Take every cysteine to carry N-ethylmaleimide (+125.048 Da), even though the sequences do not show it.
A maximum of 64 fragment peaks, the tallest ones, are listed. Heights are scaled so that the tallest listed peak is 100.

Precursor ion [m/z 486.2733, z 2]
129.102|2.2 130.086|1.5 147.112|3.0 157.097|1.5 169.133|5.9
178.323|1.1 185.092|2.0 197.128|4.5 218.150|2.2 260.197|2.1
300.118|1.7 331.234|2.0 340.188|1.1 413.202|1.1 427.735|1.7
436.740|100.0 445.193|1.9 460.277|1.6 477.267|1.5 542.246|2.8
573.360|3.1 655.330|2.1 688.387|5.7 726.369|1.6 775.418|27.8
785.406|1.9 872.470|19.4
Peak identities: y1 +K (147.112), y2 +A (218.150), y3 +I (331.234), y4 +E (460.277), y5 +I (573.360), y6 +D (688.387), y7 +S (775.418), y8 +P (872.470), y8 2+ (436.740), b2 +VP (197.128), y1-H2O (129.102), y1-NH3 (130.086), y8-H2O 2+ (427.735), a2 (169.133), parent-H2O 2+ (477.267), internal PS-CO (157.097), internal PS (185.092), internal PSD (300.118), internal PSDI (413.202), internal SDIE (445.193), internal PSDIE (542.246), internal PSDIEI (655.330)
ID: VPSDIEIAK
Probability: 99%
Mass error: -1.5 ppm
Share of listed intensity explained: 96%
Bond coverage: 8 of 8
Precursor neutral mass: 970.532 Da
Stretches of unproven order: none

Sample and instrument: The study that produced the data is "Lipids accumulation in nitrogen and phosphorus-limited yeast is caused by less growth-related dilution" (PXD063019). The study covers Yarrowia lipolytica and Rhodotorula toruloides. Conditions of this sample: strain: IFO0880; material: cells; method: label-free data-dependent acquisition, Orbitrap Fusion Lumos. Digest: trypsin. For these spectra the fragmentation method was HCD.